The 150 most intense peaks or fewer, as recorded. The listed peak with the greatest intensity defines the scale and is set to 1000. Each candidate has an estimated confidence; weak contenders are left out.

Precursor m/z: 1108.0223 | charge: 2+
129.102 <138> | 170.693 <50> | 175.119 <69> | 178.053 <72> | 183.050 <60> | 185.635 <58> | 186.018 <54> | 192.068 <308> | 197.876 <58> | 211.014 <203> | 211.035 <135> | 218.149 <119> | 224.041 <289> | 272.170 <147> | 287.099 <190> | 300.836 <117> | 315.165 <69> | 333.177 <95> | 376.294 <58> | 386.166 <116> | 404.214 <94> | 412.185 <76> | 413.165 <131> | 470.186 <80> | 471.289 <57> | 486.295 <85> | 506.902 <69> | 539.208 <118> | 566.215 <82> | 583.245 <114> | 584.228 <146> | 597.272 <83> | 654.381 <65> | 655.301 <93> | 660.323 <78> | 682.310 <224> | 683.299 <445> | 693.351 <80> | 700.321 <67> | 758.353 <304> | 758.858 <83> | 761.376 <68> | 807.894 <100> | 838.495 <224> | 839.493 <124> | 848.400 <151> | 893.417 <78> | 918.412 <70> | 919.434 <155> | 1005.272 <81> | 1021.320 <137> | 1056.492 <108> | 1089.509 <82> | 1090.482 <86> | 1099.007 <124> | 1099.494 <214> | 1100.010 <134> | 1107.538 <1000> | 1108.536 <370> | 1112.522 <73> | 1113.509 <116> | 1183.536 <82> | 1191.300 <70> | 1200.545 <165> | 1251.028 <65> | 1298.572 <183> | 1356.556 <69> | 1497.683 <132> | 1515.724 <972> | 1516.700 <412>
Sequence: QSVDGNVPFASGHASTQQADAK
Estimated probability: 0.99
Close rivals: none in contention
Explained intensity: 46%
Cleavages seen: 14 of 21
Measured neutral mass: 2214.030 Da
Order taken from the database: Q1-V3, G5-N6, P8-A10, A21-K22
Interpreted peaks: y2 218.149 | y3 333.177 | y4 404.214 | y6 660.323 | y7 761.376 | y8 848.400 | y9 919.434 | y10 1056.492 | y11 1113.509 | y12 1200.545 | y15 1515.724 | y15++ 758.353 | y16++ 807.894 | y18++ 893.417 | b3 315.165 | b7 700.321 | y1-H2O 129.102 | y12-NH3 1183.536 | y15-H2O 1497.683 | b4-H2O 412.185 | b4-NH3 413.165 | b5-NH3 470.186 | b6-H2O 583.245 | b6-NH3 584.228 | b7-H2O 682.310 | b7-NH3 683.299 | precursor-H2O++ 1099.007 | precursor-NH3++ 1099.494 | int VDGN 386.166 | int PFASGH 597.272 | y15++ iso1 758.858

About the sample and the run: Protein cleavage by trypsin. These spectra were measured on Q Exactive HF.